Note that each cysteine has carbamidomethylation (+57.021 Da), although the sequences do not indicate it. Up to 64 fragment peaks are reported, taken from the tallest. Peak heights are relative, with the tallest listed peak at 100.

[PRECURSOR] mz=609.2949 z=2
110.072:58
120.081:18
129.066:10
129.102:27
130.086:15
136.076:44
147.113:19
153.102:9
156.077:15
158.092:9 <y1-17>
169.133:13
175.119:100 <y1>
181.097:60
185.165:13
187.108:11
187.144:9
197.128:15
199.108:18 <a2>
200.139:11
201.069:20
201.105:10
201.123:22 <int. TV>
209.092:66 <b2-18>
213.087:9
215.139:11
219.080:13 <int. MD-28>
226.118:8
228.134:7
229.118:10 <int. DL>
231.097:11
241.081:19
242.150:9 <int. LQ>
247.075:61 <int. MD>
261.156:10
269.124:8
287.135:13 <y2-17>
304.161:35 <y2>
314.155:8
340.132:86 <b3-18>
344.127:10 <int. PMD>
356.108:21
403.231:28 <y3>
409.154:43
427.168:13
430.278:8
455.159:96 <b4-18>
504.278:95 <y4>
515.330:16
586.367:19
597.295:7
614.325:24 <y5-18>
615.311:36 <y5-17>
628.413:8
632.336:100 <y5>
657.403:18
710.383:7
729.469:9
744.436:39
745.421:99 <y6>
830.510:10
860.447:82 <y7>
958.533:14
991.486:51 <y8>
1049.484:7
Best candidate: EPMDLQTVER
Certainty: firm, 99%
Also possible: none
Mods: none; Explained intensity: 60%; Measured neutral mass: 1216.575 Da; Stretches of unproven order: E1-P2

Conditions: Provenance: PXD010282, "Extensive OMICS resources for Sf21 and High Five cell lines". Organisms in this study: Spodoptera frugiperda and Trichoplusia ni. Experimental condition: strain: Sf21; material: cells; extract: tryptic peptides, high pH reversed-phase prefractionated; method: MaxQuant Andromeda peak list, HCD FTMS. Digestion enzyme: trypsin. Charge deconvolution was applied to those fragments whose charge was readable.